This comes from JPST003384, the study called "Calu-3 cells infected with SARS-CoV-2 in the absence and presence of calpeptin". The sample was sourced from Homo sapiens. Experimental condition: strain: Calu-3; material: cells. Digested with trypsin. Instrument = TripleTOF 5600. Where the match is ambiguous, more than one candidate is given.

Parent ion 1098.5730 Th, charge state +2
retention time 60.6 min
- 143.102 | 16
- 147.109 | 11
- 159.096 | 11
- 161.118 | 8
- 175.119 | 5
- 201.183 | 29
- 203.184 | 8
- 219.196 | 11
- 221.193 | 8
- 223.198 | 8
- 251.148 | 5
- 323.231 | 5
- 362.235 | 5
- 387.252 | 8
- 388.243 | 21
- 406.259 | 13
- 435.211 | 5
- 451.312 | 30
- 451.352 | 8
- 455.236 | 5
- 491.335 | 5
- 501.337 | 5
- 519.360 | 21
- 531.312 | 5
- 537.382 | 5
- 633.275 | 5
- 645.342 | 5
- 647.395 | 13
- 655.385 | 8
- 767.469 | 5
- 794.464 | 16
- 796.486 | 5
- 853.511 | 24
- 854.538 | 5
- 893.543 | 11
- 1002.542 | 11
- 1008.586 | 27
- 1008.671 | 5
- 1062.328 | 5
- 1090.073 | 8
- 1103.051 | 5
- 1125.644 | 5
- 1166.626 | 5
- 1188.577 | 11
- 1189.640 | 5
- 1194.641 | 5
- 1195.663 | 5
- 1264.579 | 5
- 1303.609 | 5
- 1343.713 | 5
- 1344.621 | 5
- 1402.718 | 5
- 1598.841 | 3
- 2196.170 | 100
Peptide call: [+304.2054]-TIQFVDWC[+45.9877]PTGFK[+304.2054]
Assignment confidence: very strong, 99%
Precursor mass error: -2.5 ppm
Matched intensity: 28%
Backbone bonds with an ion: 8 of 12
Precursor neutral mass: 2195.131 Da
Marked peaks: b1 = 406.259 | y1 = 451.312 | b2-H2O = 501.337 | b3 = 647.395 | b4 = 794.464 | y5 = 853.511 | b5 = 893.543 | b6 = 1008.586 | prec-NH3++ = 1090.073 | y7 = 1188.577 | b7 = 1194.641 | y8 = 1303.609